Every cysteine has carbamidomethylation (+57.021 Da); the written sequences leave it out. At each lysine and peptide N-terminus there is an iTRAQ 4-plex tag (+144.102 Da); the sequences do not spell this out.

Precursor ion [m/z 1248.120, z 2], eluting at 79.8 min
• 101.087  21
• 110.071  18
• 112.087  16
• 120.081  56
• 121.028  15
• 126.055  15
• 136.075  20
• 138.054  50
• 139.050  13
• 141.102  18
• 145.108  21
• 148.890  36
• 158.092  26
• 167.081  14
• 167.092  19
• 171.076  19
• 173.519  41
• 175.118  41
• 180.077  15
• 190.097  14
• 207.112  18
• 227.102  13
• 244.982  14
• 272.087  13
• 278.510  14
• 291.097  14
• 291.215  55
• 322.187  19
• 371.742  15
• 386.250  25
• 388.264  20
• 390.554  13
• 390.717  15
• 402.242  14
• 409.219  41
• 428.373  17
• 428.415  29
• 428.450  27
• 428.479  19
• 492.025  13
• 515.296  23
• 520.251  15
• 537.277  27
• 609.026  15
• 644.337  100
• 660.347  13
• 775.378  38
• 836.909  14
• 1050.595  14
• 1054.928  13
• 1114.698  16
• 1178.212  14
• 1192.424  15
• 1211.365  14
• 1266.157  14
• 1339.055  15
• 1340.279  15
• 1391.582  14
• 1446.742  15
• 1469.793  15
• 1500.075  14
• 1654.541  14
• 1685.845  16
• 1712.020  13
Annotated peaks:
175.118 → y1
322.187 → y2
409.219 → y3
537.277 → y4
386.250 → b2
515.296 → b3
644.337 → b4
775.378 → b5
158.092 → y1-NH3
520.251 → y4-NH3
112.087 → Imm-R-NH3
120.081 → Imm-F
145.108 → tag ion
Suggested sequence: LQEEMLQREEAENTLQSFR, good
Modified residues: only the fixed ones; Calculated monoisotopic mass: 2494.2244 Da; Matched intensity: 33%; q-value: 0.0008; Protein: Vimentin (VIM, P08670); Position in protein: 189-207; Precursor neutral mass: 2494.225 Da

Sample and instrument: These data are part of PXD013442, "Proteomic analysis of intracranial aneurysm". Taxonomy: Homo sapiens. Digested with trypsin. Mass spectrometer: LTQ Orbitrap. Fragmentation method: HCD.